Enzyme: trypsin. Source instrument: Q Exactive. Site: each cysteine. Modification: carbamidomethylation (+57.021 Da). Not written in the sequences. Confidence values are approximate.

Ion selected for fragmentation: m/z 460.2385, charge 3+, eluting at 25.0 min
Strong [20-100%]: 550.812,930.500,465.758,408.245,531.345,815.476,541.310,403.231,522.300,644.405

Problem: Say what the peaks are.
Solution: [(403.231, "y3 +EVR"), (644.405, "y5 +LK"), (815.476, "y7 +GN"), (408.245, "y7^2+"), (930.500, "y8 +D"), (465.758, "y8^2+"), (522.300, "y9^2+ +L"), (550.812, "y10^2+ +G")]

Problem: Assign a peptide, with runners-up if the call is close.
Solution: DYGLDGNLKEVR, probability 99%

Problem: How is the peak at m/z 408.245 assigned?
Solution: m/z 408.245 corresponds to y7^2+, i.e. the last 7 residues (GNLKEVR), charge 2+.

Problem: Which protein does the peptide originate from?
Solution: Uncharacterized protein At2g44760 (O80515), residues 479 to 490; the same sequence is also encoded elsewhere (other genes: 5).

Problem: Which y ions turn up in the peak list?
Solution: y3, y5, y7, y8, y9 and y10.